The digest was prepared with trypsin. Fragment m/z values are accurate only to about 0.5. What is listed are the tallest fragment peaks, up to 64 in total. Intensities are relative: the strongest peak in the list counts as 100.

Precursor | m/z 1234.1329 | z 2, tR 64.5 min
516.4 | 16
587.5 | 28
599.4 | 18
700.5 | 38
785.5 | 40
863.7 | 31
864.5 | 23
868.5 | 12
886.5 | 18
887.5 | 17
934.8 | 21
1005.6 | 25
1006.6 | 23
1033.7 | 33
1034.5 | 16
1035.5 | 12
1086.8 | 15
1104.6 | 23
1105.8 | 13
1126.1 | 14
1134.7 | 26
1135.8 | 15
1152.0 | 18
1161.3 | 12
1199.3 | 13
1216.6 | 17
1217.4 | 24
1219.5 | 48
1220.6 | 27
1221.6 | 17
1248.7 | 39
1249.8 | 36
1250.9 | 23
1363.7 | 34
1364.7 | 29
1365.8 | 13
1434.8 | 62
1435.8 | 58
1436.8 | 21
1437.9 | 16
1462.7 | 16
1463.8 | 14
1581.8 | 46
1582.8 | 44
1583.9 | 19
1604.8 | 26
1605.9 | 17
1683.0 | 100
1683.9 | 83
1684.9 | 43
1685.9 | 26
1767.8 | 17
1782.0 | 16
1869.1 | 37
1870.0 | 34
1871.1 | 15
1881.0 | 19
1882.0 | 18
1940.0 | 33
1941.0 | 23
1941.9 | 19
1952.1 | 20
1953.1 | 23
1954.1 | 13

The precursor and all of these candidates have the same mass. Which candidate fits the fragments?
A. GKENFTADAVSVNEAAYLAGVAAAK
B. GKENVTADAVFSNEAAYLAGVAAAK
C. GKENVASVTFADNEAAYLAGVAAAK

Which one? C, GKENVASVTFADNEAAYLAGVAAAK.

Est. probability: 99%
Fragment annotation: 516.4 is y(6) | 587.5 is y(7) | 700.5 is y(8) | 863.7 is y(9) | 1134.7 is y(12) | 1248.7 is y(13) | 1363.7 is y(14) | 1434.8 is y(15) | 1581.8 is y(16) | 1683.0 is y(17) | 1782.0 is y(18) | 1869.1 is y(19) | 1940.0 is y(20) | 599.4 is b(6) | 785.5 is b(8) | 886.5 is b(9) | 1033.7 is b(10) | 1104.6 is b(11) | 1219.5 is b(12) | 1462.7 is b(14) | 1604.8 is b(16) | 1767.8 is b(17) | 1881.0 is b(18) | 1952.1 is b(19) | 1161.3 is b(24)++ | 868.5 is b(9)-H2O | 1086.8 is b(11)-H2O | 1005.6 is y(11) or a(10) | 1034.5 is b(10) 13C | 1135.8 is y(12) 13C | 1220.6 is b(12) 13C | 1249.8 is y(13) 13C | 1364.7 is y(14) 13C | 1435.8 is y(15) 13C | 1463.8 is b(14) 13C | 1582.8 is y(16) 13C | 1605.9 is b(16) 13C | 1683.9 is y(17) 13C | 1870.0 is y(19) 13C | 1882.0 is b(18) 13C | 1941.0 is y(20) 13C | 1953.1 is b(19) 13C